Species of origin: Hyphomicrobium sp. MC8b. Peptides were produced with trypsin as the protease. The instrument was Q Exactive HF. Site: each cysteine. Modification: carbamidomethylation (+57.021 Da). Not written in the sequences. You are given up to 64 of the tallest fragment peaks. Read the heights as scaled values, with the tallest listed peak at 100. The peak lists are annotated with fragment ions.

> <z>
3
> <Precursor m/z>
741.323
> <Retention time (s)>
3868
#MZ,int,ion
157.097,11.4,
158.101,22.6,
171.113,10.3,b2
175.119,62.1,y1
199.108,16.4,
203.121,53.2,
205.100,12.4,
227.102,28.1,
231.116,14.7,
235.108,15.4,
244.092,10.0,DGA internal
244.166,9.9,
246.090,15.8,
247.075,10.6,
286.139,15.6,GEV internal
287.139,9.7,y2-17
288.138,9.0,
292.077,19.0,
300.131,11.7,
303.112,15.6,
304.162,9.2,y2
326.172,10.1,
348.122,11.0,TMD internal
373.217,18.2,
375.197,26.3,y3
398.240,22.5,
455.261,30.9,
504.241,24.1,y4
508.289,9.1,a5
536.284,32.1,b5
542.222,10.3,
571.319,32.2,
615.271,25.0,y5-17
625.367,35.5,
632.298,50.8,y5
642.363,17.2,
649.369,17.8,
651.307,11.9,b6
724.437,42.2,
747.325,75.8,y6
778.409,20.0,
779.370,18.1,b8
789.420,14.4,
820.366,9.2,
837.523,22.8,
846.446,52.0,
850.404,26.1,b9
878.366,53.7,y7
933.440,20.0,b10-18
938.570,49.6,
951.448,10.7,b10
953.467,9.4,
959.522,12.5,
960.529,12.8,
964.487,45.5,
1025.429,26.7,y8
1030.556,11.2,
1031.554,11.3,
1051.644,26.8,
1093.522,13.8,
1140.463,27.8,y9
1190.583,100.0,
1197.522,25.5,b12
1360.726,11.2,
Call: IGEVHDGAATMDFMDQEAER (very strong)
Chemical formula: C91H140N26O35S2
Share of listed intensity explained: 39%
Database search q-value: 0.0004
Residues the ladder does not order: I1-G2, E3-H5, G7-A8